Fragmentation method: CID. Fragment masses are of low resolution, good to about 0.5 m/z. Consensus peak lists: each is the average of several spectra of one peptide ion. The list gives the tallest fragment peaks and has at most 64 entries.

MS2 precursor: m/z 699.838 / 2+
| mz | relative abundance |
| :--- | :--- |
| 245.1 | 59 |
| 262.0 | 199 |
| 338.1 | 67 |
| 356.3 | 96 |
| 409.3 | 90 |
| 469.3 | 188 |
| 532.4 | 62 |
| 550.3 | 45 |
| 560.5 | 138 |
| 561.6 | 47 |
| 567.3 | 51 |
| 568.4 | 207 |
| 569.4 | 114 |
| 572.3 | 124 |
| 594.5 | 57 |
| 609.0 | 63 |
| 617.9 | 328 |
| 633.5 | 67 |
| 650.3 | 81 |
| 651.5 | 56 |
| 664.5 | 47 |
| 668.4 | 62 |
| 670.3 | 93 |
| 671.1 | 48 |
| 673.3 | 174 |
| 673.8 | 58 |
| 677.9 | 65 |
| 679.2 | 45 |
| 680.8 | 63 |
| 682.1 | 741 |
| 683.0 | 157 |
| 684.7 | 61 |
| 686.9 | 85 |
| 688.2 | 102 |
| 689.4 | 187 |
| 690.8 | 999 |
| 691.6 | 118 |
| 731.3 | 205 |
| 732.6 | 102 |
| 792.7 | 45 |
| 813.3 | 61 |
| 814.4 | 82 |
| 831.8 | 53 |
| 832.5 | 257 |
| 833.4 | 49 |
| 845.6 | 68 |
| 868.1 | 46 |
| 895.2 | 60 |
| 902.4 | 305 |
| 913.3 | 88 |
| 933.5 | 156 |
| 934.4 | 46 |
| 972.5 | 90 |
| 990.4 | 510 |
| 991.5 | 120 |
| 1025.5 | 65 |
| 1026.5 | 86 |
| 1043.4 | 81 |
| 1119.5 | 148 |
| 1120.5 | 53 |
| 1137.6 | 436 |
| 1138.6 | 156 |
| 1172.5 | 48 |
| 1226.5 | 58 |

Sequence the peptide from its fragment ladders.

Precursor m/z 699.838 at 2+ works out to 1397.661 Da neutral mass.

Starting from water plus a proton (19.018), the y series reads from the C-terminus:
y? 356.3: +337.3 = a gap, not read here
y? 469.3: +113.0 = L/I
y? 568.4: +99.1 = V
y? 731.3: +162.9 = Y
y? 832.5: +101.2 = T
y? 933.5: +101.0 = T
y? 990.4: +56.9 = G
y? 1137.6: +147.2 = F
Subtract the last y ion from the whole peptide (MH+): 261.1 = perhaps F + N, or M(+15.99) + N (order unknown)

b series, N-terminal residue first, counted from a proton (1.007):
b2 262.0: +261.0 = perhaps F + N, or M(+15.99) + N (order unknown)
b3 409.3: +147.3 = F
b5 567.3: +158.0 = perhaps A + S, or G + T (order unknown)
b6 668.4: +101.1 = T
b? 1043.4: +375.0 = a gap, not read here
b? 1172.5: +129.1 = E
Last b ion to whole peptide (MH+, less water): 208.2 = perhaps A + H (order unknown)

These singly charged ions give only part of the sequence: {261.0}FGTTYVLE{208.2}. Leu and Ile weigh the same, so both are written L.

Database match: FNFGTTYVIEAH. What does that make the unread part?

Gap 261.0 -> FN (261.111)
Gap 208.2 -> AH (208.096)
Peptide mass: 1397.662 Da (calculated).

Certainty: confident
Explained peaks:
356.3 → y3
469.3 → y4
568.4 → y5
731.3 → y6
832.5 → y7
933.5 → y8
990.4 → y9
1137.6 → y10
262.0 → b2
409.3 → b3
567.3 → b5
668.4 → b6
1043.4 → b9
1172.5 → b10
338.1 → y3-H2O
972.5 → y9-H2O
1119.5 → y10-H2O
560.5 → y10-H2O++
245.1 → b2-NH3
650.3 → b6-H2O
813.3 → b7-H2O
913.3 → b8-NH3
1025.5 → b9-H2O
1026.5 → b9-NH3
1226.5 → b11-NH3
814.4 → b7-NH3 or y7-H2O
690.8 → prec-H2O++
833.4 → y7 isotope
934.4 → y8 isotope
991.5 → y9 isotope
1120.5 → y10-H2O isotope
1138.6 → y10 isotope